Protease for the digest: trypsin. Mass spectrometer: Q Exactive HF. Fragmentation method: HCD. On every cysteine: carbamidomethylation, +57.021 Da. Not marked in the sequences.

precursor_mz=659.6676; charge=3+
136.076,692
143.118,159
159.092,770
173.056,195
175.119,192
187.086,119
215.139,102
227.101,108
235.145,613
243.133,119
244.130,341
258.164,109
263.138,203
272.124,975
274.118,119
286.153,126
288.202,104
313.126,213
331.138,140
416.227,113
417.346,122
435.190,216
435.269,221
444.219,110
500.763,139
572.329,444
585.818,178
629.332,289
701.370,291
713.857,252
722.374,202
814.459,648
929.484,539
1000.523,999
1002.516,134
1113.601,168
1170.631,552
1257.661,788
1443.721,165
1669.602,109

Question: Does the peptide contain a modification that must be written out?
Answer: The answer is no.

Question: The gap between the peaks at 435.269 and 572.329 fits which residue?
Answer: Delta = 137.060; match: histidine (H) (residue mass 137.059).

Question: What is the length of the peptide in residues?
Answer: 17 residues in total.

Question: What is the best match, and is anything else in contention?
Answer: DGVYVWSGIADLEHFIR
Estimated probability: 99%
Other contenders: none in contention

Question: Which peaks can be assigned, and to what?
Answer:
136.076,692 [immonium Y]
143.118,159 [?]
159.092,770 [immonium W]
173.056,195 [b2]
175.119,192 [y1]
187.086,119 [?]
215.139,102 [LE-CO internal]
227.101,108 [?]
235.145,613 [VY-CO internal]
243.133,119 [LE internal]
244.130,341 [a3]
258.164,109 [?]
263.138,203 [VY internal]
272.124,975 [b3]
274.118,119 [WS internal]
286.153,126 [VW internal]
288.202,104 [y2]
313.126,213 [WSG-H2O internal]
331.138,140 [WSG internal]
416.227,113 [?]
417.346,122 [?]
435.190,216 [b4]
435.269,221 [y3]
444.219,110 [?]
500.763,139 [y8++]
572.329,444 [y4]
585.818,178 [y10++]
629.332,289 [y11++]
701.370,291 [y5]
713.857,252 [y12-NH3++]
722.374,202 [y12++]
814.459,648 [y6]
929.484,539 [y7]
1000.523,999 [y8]
1002.516,134 [?]
1113.601,168 [y9]
1170.631,552 [y10]
1257.661,788 [y11]
1443.721,165 [y12]
1669.602,109 [?]

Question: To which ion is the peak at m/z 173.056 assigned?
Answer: At m/z 173.056 the ion is b2, which denotes the first 2 residues (DG), charge 1+.

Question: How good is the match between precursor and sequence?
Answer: m/z calculated: 659.6670. Resulting error: +0.9 ppm.